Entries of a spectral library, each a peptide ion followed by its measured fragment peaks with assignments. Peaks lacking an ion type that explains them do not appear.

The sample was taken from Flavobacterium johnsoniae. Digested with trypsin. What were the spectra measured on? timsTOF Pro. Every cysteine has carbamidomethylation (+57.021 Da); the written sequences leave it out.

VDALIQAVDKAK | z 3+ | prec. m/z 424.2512
215.101, 24 (b2)
380.217, 36 (y7^2)
461.274, 68 (y4)
560.342, 15 (y5)
631.385, 74 (y6)
742.417, 100 (y7-NH3)
759.441, 74 (y7)
872.529, 48 (y8)
Chance of being right: 99%

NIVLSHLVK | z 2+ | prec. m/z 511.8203
292.180, 4 (y5^2)
327.201, 7 (b3)
359.264, 10 (y3)
437.250, 12 (internal VLSH)
509.307, 5 (b5-H2O)
583.353, 24 (y5)
646.365, 4 (b6-H2O)
696.439, 44 (y6)
777.454, 5 (b7)
795.506, 100 (y7)
876.535, 6 (b8)
Chance of being right: 99%

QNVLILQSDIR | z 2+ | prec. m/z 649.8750
243.105, 11 (b2)
288.201, 8 (y2)
324.163, 18 (b3-H2O)
325.150, 10 (b3-NH3)
342.178, 18 (b3)
427.269, 4 (a4)
438.237, 21 (b4-NH3)
444.208, 5 (internal LQSD)
455.258, 10 (b4)
490.268, 9 (y4)
568.340, 7 (b5)
618.325, 11 (y5)
664.404, 8 (b6-NH3)
731.403, 100 (y6)
826.471, 6 (y7-H2O)
844.488, 67 (y7)
878.501, 1 (b8-H2O)
957.576, 55 (y8)
1056.643, 22 (y9)
Chance of being right: 99%

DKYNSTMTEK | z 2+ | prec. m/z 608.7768
379.199, 4 (a3)
551.270, 4 (y9^2)
599.770, 6 (precursor-H2O^2)
696.320, 3 (y6)
709.317, 4 (b6)
810.364, 19 (y7)
941.411, 3 (b8)
973.423, 25 (y8)
1216.552, 100 (precursor)
Chance of being right: 99%